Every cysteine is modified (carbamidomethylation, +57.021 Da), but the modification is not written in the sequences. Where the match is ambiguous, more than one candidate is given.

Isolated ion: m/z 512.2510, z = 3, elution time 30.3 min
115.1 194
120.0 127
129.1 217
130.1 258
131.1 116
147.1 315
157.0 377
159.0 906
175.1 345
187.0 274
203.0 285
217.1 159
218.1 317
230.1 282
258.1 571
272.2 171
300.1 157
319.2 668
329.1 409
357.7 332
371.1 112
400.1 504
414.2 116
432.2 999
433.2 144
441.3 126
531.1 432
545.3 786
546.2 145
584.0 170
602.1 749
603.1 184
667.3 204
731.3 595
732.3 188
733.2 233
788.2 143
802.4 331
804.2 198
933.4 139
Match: SDPCAAMAWIITAK (prob. 0.99)
Modified residues: only the fixed ones; Precursor mass error: -0.5 ppm; Matched intensity: 69%; Bonds covered: 11 of 13; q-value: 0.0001; Protein's organism: Drosophila melanogaster
Fragment matches:
115.1 194 unknown
120.0 127 unknown
129.1 217 y1-H2O
130.1 258 y1-NH3
131.1 116 unknown
147.1 315 y1
157.0 377 unknown
159.0 906 imm(W)
175.1 345 a2
187.0 274 unknown
203.0 285 b2
217.1 159 unknown
218.1 317 y2
230.1 282 unknown
258.1 571 unknown
272.2 171 unknown
300.1 157 b3
319.2 668 y3
329.1 409 unknown
357.7 332 unknown
371.1 112 unknown
400.1 504 unknown
414.2 116 y4-H2O
432.2 999 y4
433.2 144 y4 iso1
441.3 126 unknown
531.1 432 b5
545.3 786 y5
546.2 145 y5 iso1
584.0 170 unknown
602.1 749 b6
603.1 184 b6 iso1
667.3 204 y12++
731.3 595 y6
732.3 188 y6 iso1
733.2 233 b7
788.2 143 unknown
802.4 331 y7
804.2 198 b8
933.4 139 y8

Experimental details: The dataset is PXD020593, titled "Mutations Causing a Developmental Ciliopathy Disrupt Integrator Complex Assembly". Species listed for the study: Drosophila melanogaster and Homo sapiens. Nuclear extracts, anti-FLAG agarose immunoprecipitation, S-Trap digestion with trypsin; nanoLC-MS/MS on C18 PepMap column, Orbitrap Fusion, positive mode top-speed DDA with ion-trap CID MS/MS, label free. The protein sample was treated with trypsin for digestion. Source instrument: Orbitrap Fusion. Fragment masses are of low resolution, good to about 0.5 m/z.